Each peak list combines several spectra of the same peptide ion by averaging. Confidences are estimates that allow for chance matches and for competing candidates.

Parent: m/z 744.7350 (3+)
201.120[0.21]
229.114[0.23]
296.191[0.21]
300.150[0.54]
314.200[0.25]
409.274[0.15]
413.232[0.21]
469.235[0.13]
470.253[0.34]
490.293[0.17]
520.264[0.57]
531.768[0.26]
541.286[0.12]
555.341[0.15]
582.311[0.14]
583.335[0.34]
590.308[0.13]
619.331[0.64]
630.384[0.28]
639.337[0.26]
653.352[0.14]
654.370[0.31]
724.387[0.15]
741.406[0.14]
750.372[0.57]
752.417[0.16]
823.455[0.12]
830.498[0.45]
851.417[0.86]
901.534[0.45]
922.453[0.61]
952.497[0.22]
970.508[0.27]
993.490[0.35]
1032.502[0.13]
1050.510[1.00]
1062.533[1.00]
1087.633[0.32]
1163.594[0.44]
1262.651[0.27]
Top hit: DLALGLASQTVLGAATMVSQTGK
How sure: 99%
Theoretical neutral mass: 2231.1831 Da; Share of listed intensity explained: 67%; Order not shown by the fragments: D1-L2, Q9-T10, S19-K23
Labelled peaks: 201.12 -> a2 | 229.11 -> b2 | 296.19 -> int. TVL-H2O | 300.15 -> b3 | 314.20 -> int. TVL | 413.23 -> b4 | 470.25 -> b5 | 520.26 -> y5 | 555.34 -> a6 | 583.34 -> b6 | 619.33 -> y6 | 654.37 -> b7 | 741.41 -> b8 | 750.37 -> y7 | 851.42 -> y8 | 922.45 -> y9 | 952.50 -> b10-H2O | 970.51 -> b10 | 993.49 -> y10 | 1032.50 -> y11-H2O | 1050.51 -> y11 | 1163.59 -> y12 | 1262.65 -> y13

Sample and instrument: Source organism: Zea mays. Fragmentation | CID.